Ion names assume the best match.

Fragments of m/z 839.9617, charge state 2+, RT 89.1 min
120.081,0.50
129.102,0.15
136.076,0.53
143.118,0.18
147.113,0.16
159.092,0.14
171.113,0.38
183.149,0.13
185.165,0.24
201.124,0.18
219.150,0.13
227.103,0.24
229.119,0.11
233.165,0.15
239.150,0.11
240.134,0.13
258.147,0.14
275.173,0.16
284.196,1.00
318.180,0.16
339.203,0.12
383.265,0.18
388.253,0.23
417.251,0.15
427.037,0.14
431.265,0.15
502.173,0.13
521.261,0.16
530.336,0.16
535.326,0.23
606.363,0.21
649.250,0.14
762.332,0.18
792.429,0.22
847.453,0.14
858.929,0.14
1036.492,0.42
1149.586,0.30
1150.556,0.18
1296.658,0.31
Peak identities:
147.11: y1
275.17: y2
388.25: y3
535.33: y4
606.36: y5
792.43: y7
1036.49: y9
1149.59: y10
1296.66: y11
171.11: b2
284.20: b3
383.27: b4
530.34: b5
129.10: y1-18
258.15: y2-17
143.12: a2
201.12: int(ID-28)
229.12: int(ID)
120.08: F immonium
Top hit: GLIVFIDEADAFLQK
ID confidence: 99%
Mods: none
Calculated mass: 1677.8978 Da
Precursor error: +6.6 ppm
Explained intensity: 59%
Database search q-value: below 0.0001
Order taken from the database: G1-L2, D7-E8, A9-D10

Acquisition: Digestion protease: trypsin. Tandem mass spectra were obtained by HCD.